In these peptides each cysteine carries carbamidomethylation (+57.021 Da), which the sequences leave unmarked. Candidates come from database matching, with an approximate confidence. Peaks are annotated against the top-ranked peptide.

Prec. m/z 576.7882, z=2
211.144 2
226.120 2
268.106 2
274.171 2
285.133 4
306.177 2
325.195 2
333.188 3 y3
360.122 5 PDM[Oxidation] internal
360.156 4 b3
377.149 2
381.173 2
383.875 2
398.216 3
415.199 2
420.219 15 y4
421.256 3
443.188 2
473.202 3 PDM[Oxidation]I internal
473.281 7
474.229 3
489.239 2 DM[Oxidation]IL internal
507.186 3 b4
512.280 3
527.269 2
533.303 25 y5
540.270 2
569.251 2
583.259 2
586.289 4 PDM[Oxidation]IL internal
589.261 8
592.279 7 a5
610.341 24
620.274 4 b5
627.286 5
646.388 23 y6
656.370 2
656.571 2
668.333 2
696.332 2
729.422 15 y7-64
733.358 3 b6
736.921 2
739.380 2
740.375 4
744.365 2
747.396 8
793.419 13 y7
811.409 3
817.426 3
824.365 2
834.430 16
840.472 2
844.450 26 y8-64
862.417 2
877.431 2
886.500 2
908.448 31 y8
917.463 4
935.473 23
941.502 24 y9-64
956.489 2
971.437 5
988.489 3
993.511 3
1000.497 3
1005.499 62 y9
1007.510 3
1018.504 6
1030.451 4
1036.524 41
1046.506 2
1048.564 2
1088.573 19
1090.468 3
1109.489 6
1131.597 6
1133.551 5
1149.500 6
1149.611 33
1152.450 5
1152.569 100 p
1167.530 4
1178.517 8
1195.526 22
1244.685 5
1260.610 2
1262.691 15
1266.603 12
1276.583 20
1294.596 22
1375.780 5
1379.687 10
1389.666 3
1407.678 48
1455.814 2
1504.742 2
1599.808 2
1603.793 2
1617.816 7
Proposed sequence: FPDM[Oxidation]ILSASR
Chance of being right: 99%
PTMs: oxidation on M4; Elemental formula: C50H81N13O16S; Calculated monoisotopic mass: 1151.5645 Da; Intensity explained: 42%; Cleavages seen: 7 of 9; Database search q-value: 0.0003; From protein: Small ribosomal subunit protein RACK1 (Rack1, P68040); Specificity: one end was not made by the enzyme; Order not fixed by the main ion series: A8-R10

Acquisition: The material is from Mus musculus. Proteins were cut into peptides with trypsin. Spectra from timsTOF Pro. Processing: isotope clusters collapsed and converted to charge 1; other peaks left as measured.